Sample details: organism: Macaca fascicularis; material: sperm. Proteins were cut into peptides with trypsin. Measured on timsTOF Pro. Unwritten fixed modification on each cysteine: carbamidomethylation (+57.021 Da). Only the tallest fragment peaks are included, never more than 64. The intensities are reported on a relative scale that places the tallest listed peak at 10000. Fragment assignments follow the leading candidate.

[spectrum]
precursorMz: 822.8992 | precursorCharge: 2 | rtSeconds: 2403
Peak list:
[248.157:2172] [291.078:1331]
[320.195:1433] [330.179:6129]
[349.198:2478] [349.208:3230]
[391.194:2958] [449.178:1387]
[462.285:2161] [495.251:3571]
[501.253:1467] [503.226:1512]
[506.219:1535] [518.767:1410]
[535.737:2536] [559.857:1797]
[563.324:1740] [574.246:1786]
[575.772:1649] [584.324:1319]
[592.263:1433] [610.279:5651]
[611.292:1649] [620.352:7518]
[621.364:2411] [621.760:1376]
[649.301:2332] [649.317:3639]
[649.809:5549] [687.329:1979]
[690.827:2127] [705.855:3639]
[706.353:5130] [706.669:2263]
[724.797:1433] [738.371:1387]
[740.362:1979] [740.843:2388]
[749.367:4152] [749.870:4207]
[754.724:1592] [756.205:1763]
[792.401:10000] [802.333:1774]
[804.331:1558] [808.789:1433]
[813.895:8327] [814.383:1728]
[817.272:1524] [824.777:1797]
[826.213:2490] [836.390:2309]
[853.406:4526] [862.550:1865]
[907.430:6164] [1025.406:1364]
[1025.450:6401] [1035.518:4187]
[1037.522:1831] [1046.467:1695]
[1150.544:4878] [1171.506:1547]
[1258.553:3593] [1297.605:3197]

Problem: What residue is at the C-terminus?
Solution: K, lysine.

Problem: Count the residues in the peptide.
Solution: 15 residues long.

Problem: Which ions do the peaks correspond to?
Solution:
m/z 248.157: y(2)
m/z 349.208: y(3)
m/z 462.285: y(4)
m/z 563.324: y(5)
m/z 620.352: y(6)
m/z 792.401: y(8)
m/z 907.430: y(9)
m/z 1035.518: y(10)
m/z 1150.544: y(11)
m/z 575.772: y(11)²⁺
m/z 1297.605: y(12)
m/z 649.317: y(12)²⁺
m/z 705.855: y(13)²⁺
m/z 749.367: y(14)²⁺
m/z 495.251: b(4)
m/z 610.279: b(5)
m/z 738.371: b(6)
m/z 853.406: b(7)
m/z 1025.450: b(9)
m/z 592.263: b(11)²⁺
m/z 749.870: b(14)²⁺
m/z 740.362: y(14)-H2O²⁺
m/z 330.179: b(3)-H2O
m/z 836.390: b(7)-NH3
m/z 690.827: b(13)-NH3²⁺
m/z 740.843: b(14)-H2O²⁺
m/z 320.195: a(3)
m/z 813.895: precursor-H2O²⁺
m/z 814.383: precursor-NH3²⁺
m/z 391.194: int FDK
m/z 506.219: int FDKD
m/z 706.353: y(13)²⁺ 13C

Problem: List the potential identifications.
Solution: FSLFDKDGDGTITTK
Certainty: 99%